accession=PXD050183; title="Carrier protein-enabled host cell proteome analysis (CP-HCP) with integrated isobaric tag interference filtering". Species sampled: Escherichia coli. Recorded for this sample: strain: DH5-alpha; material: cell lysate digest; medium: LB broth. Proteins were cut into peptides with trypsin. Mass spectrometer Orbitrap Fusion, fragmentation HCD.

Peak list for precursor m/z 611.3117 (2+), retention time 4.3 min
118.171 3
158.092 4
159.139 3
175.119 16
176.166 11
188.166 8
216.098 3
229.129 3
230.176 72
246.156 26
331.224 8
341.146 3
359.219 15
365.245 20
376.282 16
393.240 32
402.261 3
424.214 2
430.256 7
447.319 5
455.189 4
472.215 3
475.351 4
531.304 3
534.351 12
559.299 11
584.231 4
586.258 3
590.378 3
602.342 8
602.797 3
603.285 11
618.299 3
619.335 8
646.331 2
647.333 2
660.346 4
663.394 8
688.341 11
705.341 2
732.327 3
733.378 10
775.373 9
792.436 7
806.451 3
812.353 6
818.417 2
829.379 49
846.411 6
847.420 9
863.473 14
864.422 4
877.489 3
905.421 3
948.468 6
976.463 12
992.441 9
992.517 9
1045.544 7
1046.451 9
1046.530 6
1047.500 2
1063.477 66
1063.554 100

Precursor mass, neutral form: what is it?
It is 1220.609 Da, since (m/z − 1.00728) × 2 gives that value.

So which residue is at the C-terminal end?
Arginine (R).

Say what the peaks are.
158.092 → y1-NH3+
175.119 → y1+
229.129 → y2-NH3+
246.156 → y2+
341.146 → PEN internal
365.245 → a1+
393.240 → b1+
455.189 → PENN internal
472.215 → y4-NH3+
584.231 → PENNE internal
586.258 → y5-NH3+
602.797 → parent-NH3++
603.285 → y5+
619.335 → b3+
732.327 → y6+
733.378 → b4+
812.353 → y7-NH3+
829.379 → y7+
847.420 → b5+
948.468 → a6+
976.463 → b6+
1047.500 → b7+

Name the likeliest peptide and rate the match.
[TMT6plex]-YPENNEAR
Certainty: high
Runners-up: none in contention

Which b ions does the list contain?
b1, b3, b4, b5, b6 and b7.

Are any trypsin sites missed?
No site was missed.